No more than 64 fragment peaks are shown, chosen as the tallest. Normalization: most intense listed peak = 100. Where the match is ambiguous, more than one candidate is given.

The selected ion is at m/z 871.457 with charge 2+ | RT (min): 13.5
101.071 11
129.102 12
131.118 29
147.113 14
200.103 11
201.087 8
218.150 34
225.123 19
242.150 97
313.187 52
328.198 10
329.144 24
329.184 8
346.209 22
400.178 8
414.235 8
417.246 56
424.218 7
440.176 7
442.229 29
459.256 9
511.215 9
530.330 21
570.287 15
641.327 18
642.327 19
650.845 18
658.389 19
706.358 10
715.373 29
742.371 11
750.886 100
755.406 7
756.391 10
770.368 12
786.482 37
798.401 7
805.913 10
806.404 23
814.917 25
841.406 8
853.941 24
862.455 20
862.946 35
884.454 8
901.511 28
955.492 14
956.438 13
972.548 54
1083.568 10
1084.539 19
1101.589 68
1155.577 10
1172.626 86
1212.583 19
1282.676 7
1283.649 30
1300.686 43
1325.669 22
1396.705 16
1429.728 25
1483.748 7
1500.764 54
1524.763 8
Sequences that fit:
1. LQAEQAEADKQIAQAK (almost certain, 99%)
Taxon: Akkermansia muciniphila; Observed mass: 1740.899 Da; Residues whose order the peaks leave open: none
Explained peaks:
y14(2+)	750.886
b2	242.150
y11	1172.626
y10	1101.589
y4	417.246
y14	1500.764
y9	972.548
b3	313.187
y12	1300.686
y7	786.482
p-NH3(2+)	862.946
y2	218.150
y12-NH3	1283.649
y13(2+)	715.373
b4	442.229
y8	901.511
y15(2+)	814.917
y13	1429.728
int. QAE	329.144
y15-NH3(2+)	806.404
y3	346.209
b12	1325.669
y5	530.330
p-H2O(2+)	862.455
y12-NH3(2+)	642.327
b2-NH3	225.123
b11	1212.583
y6	658.389
b6	641.327
y12(2+)	650.845
b13	1396.705
b5	570.287
y1	147.113
b9	956.438
y1-H2O	129.102
b7	770.368
imm. Q	101.071
y14-NH3(2+)	742.371
int. QA	200.103
y13-H2O(2+)	706.358
y3-H2O	328.198
y10-H2O	1083.568
y15-H2O(2+)	805.913
b14	1524.763
y3-NH3	329.184
a4	414.235
int. AE	201.087
b8	841.406
y12-H2O	1282.676
y14-NH3	1483.748
b15(2+)	798.401
b4-H2O	424.218

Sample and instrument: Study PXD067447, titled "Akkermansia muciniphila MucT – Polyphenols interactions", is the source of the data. The sample material stems from Akkermansia muciniphila ATCC BAA-835. Recorded for this sample: strain: MucT (ATCC BAA-835); material: cells; medium: basal medium; treatment: vehicle control; time: 21 h. Peptides were generated by digestion with trypsin. Instrument and fragmentation method: Orbitrap Exploris 480, HCD.